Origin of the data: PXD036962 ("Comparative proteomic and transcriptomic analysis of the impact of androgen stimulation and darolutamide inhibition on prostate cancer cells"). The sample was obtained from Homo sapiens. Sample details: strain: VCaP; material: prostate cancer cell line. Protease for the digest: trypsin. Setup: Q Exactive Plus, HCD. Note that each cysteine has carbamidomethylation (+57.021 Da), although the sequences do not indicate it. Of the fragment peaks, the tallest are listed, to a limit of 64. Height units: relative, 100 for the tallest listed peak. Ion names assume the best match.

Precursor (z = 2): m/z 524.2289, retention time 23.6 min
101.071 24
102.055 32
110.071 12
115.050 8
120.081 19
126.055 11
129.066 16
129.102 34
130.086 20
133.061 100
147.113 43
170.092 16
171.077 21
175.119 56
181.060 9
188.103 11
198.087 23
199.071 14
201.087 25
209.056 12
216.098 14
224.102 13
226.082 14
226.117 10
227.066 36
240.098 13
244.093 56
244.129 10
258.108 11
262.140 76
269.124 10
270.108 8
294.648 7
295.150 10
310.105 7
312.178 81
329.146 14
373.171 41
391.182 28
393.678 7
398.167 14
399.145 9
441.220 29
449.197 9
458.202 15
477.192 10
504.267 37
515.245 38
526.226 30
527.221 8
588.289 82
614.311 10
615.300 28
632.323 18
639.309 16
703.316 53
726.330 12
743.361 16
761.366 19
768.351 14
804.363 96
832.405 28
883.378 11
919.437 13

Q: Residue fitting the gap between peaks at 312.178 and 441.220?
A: For a gap of 129.042, the match is glutamate (E), with residue mass 129.043.

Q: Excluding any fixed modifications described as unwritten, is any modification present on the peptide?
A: No reportable modification.

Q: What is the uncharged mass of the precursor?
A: Neutral mass: 1046.443 Da; formula: (m/z − 1.00728) × 2.

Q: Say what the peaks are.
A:
imm. Q 101.071
imm. E 102.055
imm. H 110.071
imm. F 120.081
y1 175.119
a2 216.098
b2-18 226.082
b2-17 227.066
b2 244.093
y4(2+) 294.648
y2-17 295.150
y2 312.178
y6-18(2+) 393.678
y3 441.220
y7-17(2+) 458.202
y4 588.289
y5 703.316
y6 804.363

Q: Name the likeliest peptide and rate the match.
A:
* DQTDFEHR	99%